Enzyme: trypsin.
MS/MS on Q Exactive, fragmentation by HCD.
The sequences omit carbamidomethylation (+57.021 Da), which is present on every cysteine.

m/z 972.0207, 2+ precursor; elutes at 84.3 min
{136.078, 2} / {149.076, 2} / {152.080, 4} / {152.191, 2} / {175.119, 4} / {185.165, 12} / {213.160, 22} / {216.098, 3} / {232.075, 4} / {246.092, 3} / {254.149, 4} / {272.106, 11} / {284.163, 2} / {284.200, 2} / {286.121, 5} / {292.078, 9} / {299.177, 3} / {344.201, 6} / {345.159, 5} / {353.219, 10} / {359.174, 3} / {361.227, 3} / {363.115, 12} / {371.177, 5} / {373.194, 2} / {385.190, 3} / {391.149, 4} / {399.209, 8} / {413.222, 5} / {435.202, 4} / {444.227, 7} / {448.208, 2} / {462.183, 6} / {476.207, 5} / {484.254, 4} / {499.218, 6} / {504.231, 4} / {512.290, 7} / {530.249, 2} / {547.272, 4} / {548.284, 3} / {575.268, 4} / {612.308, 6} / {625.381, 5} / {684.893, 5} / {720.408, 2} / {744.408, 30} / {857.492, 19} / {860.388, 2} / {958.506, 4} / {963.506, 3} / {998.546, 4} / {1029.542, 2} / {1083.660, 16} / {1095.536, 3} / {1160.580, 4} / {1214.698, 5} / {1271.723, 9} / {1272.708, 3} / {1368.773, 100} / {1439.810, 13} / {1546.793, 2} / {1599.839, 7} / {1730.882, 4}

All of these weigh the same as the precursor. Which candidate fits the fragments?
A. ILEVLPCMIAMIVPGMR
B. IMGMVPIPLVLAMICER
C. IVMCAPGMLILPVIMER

Choice C (IVMCAPGMLILPVIMER). Matching the b and y ions to the spectrum gives 1 for A, 1 for B and 19 for C.

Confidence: 99%
Ions assigned: 175.119 -> y1, 185.165 -> a2, 213.160 -> b2, 232.075 -> internal CA, 286.121 -> internal PGM, 292.078 -> internal MC, 344.201 -> b3, 363.115 -> internal MCA, 391.149 -> internal VMC, 399.209 -> internal PGML, 435.202 -> y3, 462.183 -> internal VMCA, 504.231 -> b4, 512.290 -> internal PGMLI, 547.272 -> a5, 548.284 -> y4, 575.268 -> b5, 684.893 -> y12²⁺, 720.408 -> y13²⁺, 744.408 -> y6, 857.492 -> y7, 860.388 -> b8, 963.506 -> precursor-NH3²⁺, 1083.660 -> y9, 1214.698 -> y10, 1271.723 -> y11, 1368.773 -> y12, 1439.810 -> y13, 1599.839 -> y14, 1730.882 -> y15